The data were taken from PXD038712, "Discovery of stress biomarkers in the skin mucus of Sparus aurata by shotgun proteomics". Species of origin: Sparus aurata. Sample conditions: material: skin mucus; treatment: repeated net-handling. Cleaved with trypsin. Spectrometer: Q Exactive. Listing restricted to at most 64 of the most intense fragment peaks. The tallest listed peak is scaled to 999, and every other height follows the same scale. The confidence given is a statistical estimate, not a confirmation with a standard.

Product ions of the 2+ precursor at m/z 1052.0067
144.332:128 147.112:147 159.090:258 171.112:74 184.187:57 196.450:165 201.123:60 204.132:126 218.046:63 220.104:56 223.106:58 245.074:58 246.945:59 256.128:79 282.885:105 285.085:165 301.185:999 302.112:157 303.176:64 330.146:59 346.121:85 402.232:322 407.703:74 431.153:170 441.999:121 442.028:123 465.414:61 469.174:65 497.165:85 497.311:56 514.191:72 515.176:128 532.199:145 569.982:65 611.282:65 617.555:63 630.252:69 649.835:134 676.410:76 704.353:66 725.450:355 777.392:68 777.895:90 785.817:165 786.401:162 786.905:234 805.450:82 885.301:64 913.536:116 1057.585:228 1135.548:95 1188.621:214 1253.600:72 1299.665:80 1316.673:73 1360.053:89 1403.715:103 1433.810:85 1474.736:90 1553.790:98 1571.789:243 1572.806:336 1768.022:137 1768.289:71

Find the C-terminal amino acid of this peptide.
Lysine (K)

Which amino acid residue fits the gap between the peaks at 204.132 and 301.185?
The gap is 97.053, which matches proline (P), residue mass 97.053.

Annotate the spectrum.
{"147.112": "y1 +K", "204.132": "y2 +G", "301.185": "y3 +P", "402.232": "y4 +T", "725.450": "y7 +PLL", "913.536": "y9 +ST", "1057.585": "y11 +GS", "1188.621": "y12 +M", "1316.673": "y13 +Q", "1403.715": "y14 +S", "1474.736": "y15 +A", "1571.789": "y16 +P", "786.401": "y16 2+", "302.112": "b2 +WD", "431.153": "b3 +E", "532.199": "b4 +T", "497.311": "y5-H2O", "1299.665": "y13-NH3", "649.835": "y13-H2O 2+", "1553.790": "y16-H2O", "777.392": "y16-H2O 2+", "777.895": "y16-NH3 2+", "514.191": "b4-H2O", "245.074": "int(DE)", "256.128": "int(PAS)", "346.121": "int(DET)", "159.090": "imm W", "786.905": "y16 2+ isotope"}

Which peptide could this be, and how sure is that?
#1 WDETPASQMGSSTPLLTPGK - very high